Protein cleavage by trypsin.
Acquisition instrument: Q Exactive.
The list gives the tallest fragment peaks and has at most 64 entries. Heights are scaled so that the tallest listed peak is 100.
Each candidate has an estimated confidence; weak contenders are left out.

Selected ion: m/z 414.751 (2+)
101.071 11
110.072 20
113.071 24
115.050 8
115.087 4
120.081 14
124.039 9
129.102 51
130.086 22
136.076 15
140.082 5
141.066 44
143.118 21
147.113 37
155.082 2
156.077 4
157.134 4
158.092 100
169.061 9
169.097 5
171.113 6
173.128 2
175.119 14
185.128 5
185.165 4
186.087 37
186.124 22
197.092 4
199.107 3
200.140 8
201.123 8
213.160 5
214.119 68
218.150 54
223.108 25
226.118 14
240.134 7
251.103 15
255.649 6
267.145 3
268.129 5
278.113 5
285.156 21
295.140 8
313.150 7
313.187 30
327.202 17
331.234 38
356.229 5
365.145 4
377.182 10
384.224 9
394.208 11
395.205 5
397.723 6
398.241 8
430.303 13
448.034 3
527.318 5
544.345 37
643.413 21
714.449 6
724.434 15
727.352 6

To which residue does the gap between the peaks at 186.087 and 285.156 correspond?
The residue mass of valine (V) is 99.068, which matches the gap of 99.069.

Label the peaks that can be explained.
147.113: y1
218.150: y2
331.234: y3
430.303: y4
544.345: y5
643.413: y6
714.449: y7
186.087: b2
285.156: b3
129.102: y1-H2O
130.086: y1-NH3
200.140: y2-H2O
201.123: y2-NH3
527.318: y5-NH3
169.061: b2-NH3
267.145: b3-H2O
268.129: b3-NH3
158.092: a2
143.118: internal AV-CO
157.134: internal LA-CO
171.113: internal AV
185.128: internal LA
185.165: internal VL-CO
186.124: internal VN-CO
213.160: internal VL
214.119: internal VN
313.187: internal VNV
327.202: internal NVL
384.224: internal AVNV
398.241: internal NVLA

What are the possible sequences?
NAVNVLAK
How sure: high, 99%

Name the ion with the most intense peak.
The ion at m/z 158.092 is a2, corresponding to the first 2 residues (NA), charge 1+, minus CO.